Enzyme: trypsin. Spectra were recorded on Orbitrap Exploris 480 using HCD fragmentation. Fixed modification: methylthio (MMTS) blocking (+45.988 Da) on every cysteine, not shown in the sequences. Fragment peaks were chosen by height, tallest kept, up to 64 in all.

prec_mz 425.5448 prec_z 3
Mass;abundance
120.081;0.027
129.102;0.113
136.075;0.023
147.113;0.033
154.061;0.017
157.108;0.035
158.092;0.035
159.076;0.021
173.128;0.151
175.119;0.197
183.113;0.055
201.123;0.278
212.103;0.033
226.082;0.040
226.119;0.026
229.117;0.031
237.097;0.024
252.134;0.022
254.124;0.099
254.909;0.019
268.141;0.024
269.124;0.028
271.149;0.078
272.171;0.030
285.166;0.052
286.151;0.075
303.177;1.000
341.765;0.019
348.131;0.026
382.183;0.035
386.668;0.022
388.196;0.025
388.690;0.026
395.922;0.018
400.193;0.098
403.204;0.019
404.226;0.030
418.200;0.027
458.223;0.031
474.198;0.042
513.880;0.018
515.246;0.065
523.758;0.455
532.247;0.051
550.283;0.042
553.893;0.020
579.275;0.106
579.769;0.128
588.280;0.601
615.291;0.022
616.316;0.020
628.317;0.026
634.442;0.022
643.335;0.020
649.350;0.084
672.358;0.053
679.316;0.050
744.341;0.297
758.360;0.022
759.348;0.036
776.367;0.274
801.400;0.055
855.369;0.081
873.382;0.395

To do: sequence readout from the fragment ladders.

Precursor: m/z 425.5448; charge: 3+; neutral mass: 1273.613 Da.

y ions, from the C-terminus, starting at water plus a proton (19.018):
y1 175.119: +156.101 = R
y2 303.177: +128.058 = Q
y3 418.200: +115.023 = D
y4 532.247: +114.047 = N
y5 679.316: +147.069 = F
y6 776.367: +97.051 = P
Beyond the last y ion, up to the whole peptide (MH+): 498.25 = an unread stretch

What the steps support is [498.25 Da]PFNDQR; they leave the rest open.

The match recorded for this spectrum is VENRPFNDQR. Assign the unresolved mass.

498.25: VENR, 498.255 by calculation
Peptide mass: 1273.616 Da (calculated).

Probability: 99%
Assignments: imm. F 120.08, y1-H2O 157.11, y1-NH3 158.09, y1 175.12, a2 201.12, b2 229.12, int NR 271.15, y2-H2O 285.17, y2-NH3 286.15, y2 303.18, y6 2+ 388.69, y3-H2O 400.19, y3 418.20, y7-NH3 2+ 458.22, int PFND 474.20, y8-NH3 2+ 515.25, y8 2+ 523.76, y4 532.25, y9-H2O 2+ 579.28, y9-NH3 2+ 579.77, y9 2+ 588.28, y5 679.32, y6-H2O 758.36, y6 776.37